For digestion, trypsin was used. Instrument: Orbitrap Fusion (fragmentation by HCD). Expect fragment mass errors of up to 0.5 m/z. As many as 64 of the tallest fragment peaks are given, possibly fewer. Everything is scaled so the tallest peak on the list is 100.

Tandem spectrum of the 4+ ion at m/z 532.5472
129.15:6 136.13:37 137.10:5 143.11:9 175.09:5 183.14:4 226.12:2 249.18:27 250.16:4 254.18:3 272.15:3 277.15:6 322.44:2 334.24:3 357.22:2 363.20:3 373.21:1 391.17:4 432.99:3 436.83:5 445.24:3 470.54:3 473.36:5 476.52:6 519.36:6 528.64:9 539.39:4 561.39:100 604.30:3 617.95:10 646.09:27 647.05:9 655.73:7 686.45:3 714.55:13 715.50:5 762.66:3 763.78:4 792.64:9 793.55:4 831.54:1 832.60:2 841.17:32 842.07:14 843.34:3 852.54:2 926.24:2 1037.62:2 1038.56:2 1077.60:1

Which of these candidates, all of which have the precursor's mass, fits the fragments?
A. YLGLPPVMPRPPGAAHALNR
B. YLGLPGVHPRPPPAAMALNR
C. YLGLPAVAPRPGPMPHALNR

Which one? B, YLGLPGVHPRPPPAAMALNR.

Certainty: confident, 99%
Fragment annotation: immonium Y (136.13), y_1+ (175.09), a_2+ (249.18), y_2-NH3+ (272.15), b_2+ (277.15), b_3+ (334.24), y_4+ (473.36), y_10++ (519.36), y_16+++ (561.39), y_5+ (604.30), y_18+++ (617.95), y_12++ (646.09), y_13++ (714.55), b_15++ (762.66), y_15++ (792.64), y_16++ (841.17), y_8+ (843.34), y_10+ (1037.62), y_10+ isotope (1038.56)